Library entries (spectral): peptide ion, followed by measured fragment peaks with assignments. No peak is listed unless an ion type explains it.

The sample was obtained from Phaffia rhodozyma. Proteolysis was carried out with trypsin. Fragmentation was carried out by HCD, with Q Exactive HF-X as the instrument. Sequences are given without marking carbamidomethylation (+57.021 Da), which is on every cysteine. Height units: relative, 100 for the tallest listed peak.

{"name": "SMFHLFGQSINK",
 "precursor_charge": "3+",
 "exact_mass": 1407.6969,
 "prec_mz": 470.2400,
 "peak_list": [[110.07, 44, "immonium H"], [120.08, 62, "immonium F"], [129.10, 49, "y1-H2O"], [130.09, 18, "y1-NH3"], [147.11, 26, "y1"], [191.08, 100, "a2"], [219.08, 20, "b2"], [244.13, 22, "y2-NH3"], [261.16, 68, "y2"], [374.24, 14, "y3"], [398.22, 45, "internal-FHL"], [416.17, 14, "internal-MFH"], [461.27, 38, "y4"], [475.21, 10, "a4"], [503.21, 20, "b4"], [522.29, 21, "y9++"], [572.31, 8, "y5-NH3"], [616.29, 8, "b5"], [629.32, 10, "y6-NH3"], [646.35, 32, "y6"], [776.39, 8, "y7-NH3"], [793.42, 38, "y7"], [906.50, 50, "y8"]]}
Confidence in the match: 0.99

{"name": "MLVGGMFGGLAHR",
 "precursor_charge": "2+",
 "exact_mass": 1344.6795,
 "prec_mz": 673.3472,
 "peak_list": [[110.07, 11, "immonium H"], [120.08, 18, "immonium F"], [129.10, 16, "internal-VG-CO"], [157.10, 6, "internal-VG"], [175.12, 30, "y1"], [185.16, 9, "internal-LV-CO"], [213.16, 4, "internal-LV"], [214.12, 7, "internal-VGG"], [217.14, 100, "a2"], [245.13, 74, "b2"], [246.09, 5, "internal-GGM"], [270.18, 5, "internal-LVG"], [312.18, 9, "y2"], [344.20, 7, "b3"], [383.21, 13, "y3"], [444.73, 4, "y8++"], [473.24, 4, "y9++"], [501.75, 10, "y10++"], [551.28, 17, "y11++"], [553.32, 10, "y5"], [610.34, 34, "y6"], [757.41, 45, "y7"], [888.45, 9, "y8"], [945.47, 22, "y9"], [1002.49, 91, "y10"], [1101.56, 45, "y11"], [1214.64, 5, "y12"]]}
Confidence in the match: 0.99